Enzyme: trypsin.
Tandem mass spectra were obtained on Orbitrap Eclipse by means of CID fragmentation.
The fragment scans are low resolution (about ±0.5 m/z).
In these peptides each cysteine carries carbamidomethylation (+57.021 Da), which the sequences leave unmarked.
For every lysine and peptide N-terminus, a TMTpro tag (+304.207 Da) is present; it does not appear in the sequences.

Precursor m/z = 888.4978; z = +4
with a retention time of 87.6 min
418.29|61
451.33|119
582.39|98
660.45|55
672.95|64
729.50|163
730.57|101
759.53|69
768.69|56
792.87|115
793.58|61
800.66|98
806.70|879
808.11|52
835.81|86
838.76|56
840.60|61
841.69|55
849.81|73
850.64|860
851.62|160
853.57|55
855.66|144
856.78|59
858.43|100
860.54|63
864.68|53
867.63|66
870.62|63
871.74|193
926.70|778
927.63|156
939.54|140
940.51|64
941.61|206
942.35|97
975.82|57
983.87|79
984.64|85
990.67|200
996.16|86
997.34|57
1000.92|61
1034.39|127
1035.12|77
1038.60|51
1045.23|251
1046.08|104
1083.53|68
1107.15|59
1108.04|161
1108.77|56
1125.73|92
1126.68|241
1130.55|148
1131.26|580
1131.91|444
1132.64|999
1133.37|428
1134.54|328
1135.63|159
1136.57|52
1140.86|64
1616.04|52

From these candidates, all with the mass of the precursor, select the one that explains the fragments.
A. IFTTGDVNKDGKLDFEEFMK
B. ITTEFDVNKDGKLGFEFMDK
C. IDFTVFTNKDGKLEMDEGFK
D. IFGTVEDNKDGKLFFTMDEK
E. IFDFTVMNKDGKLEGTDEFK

A

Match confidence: 0.99
Ions assigned:
mz,ion
451.33,y1
582.39,y2
729.50,y3
858.43,y4
926.70,y10++
838.76,y13+++
871.74,y14+++
1045.23,y19+++
418.29,b1
939.54,b6
1038.60,b7
792.87,b9++
850.64,b10++
806.70,b14+++
855.66,b15+++
941.61,b17+++
1034.39,b19+++
840.60,y4-H2O
800.66,y12+++ or b14-H2O+++
730.57,y3 isotope
940.51,b6 isotope